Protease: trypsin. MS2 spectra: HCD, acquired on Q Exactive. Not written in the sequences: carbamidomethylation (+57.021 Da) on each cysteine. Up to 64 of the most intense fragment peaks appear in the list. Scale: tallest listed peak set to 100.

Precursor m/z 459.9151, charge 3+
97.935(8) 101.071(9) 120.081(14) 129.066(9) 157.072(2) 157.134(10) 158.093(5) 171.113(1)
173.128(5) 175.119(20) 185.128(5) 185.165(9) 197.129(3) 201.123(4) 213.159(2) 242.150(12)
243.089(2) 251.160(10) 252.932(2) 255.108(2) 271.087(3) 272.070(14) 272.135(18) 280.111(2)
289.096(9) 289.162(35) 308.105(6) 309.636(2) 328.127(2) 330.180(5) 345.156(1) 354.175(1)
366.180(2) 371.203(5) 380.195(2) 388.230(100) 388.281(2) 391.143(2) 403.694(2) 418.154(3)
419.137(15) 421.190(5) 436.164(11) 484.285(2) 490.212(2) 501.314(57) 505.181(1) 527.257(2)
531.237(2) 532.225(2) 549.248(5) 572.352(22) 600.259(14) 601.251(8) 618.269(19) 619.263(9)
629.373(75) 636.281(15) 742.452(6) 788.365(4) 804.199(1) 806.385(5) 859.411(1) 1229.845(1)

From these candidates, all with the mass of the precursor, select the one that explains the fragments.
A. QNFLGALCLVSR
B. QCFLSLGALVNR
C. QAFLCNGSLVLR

Candidate B. b and y ions that find a matching peak: 1 for A, 13 for B and 1 for C.

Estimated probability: 0.99
Identified fragments:
175.119  y1
289.162  y2
388.230  y3
501.314  y4
251.160  y4 2+
572.352  y5
629.373  y6
742.452  y7
289.096  b2
436.164  b3
549.248  b4
636.281  b5
806.385  b7
158.093  y1-NH3
272.135  y2-NH3
371.203  y3-NH3
484.285  y4-NH3
271.087  b2-H2O
272.070  b2-NH3
418.154  b3-H2O
419.137  b3-NH3
531.237  b4-H2O
532.225  b4-NH3
618.269  b5-H2O
859.411  b8-H2O
101.071  a1
129.066  int(GA)
157.134  int(AL-CO)
171.113  int(LG)
173.128  int(LS-CO)
185.128  int(AL)
185.165  int(LV-CO)
201.123  int(LS)
213.159  int(LV)
242.150  int(LGA)
280.111  int(CF-CO)
308.105  int(CF)
421.190  int(CFL)
120.081  immonium F